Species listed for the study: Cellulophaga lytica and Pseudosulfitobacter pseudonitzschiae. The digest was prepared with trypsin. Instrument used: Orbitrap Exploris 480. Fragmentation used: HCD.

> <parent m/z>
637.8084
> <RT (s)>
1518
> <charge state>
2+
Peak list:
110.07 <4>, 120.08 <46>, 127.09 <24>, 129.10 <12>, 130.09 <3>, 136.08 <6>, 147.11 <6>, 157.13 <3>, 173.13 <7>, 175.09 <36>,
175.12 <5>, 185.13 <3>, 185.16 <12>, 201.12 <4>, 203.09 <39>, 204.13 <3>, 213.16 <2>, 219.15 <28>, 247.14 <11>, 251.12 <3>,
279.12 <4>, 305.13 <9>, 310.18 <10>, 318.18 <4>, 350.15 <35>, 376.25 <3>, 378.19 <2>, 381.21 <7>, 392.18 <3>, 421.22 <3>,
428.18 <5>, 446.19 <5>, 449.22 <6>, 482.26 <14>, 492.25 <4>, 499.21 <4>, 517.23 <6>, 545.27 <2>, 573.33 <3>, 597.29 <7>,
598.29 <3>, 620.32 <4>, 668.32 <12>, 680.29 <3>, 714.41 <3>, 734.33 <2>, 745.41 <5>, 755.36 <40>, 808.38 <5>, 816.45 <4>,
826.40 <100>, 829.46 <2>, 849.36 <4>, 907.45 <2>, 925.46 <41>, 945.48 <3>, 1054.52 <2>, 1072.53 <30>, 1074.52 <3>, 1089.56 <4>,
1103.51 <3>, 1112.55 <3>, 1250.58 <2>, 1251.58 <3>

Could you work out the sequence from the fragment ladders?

A neutral mass of 1273.602 Da follows from the precursor at m/z 637.8084 with charge 2+.

y ladder as read from the C-terminus, with water plus a proton (19.018) as the base:
y1 147.11: +128.09 = K
y2 310.18: +163.07 = Y
y3 381.21: +71.03 = A
y4 482.26: +101.05 = T
y5 597.29: +115.03 = D
y6 668.32: +71.03 = A
y7 755.36: +87.04 = S
y8 826.40: +71.04 = A
y9 925.46: +99.06 = V
y10 1072.53: +147.07 = F
From the final y ion to the full peptide (MH+): 202.08 = a gap, perhaps A + M, or C + V, or T + T

The b series is read from the N-terminus and starts from a proton (1.007):
b2 203.09: +202.08 = a gap, perhaps A + M, or C + V, or T + T
b3 350.15: +147.06 = F
b4 449.22: +99.07 = V

Putting the steps together: [202.08]FVASADTAYK. This is not a full sequence.

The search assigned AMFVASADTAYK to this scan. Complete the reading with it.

- AM: calculated 202.078, observed 202.08
Its calculated mass is 1273.601 Da, and the precursor gives 1273.602.

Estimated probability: 0.99
Fragment ions:
ion	m/z
y1	147.11
y2	310.18
y3	381.21
y4	482.26
y5	597.29
y6	668.32
y7	755.36
y7 2+	378.19
y8	826.40
y9	925.46
y10	1072.53
b2	203.09
b3	350.15
b4	449.22
y1-H2O	129.10
y1-NH3	130.09
y8-H2O	808.38
y9-H2O	907.45
y10-H2O	1054.52
a2	175.09
int(FV-CO)	219.15
int(FV)	247.14
int(MF-CO)	251.12
int(MF)	279.12
int(FVA)	318.18
F immonium	120.08
Y immonium	136.08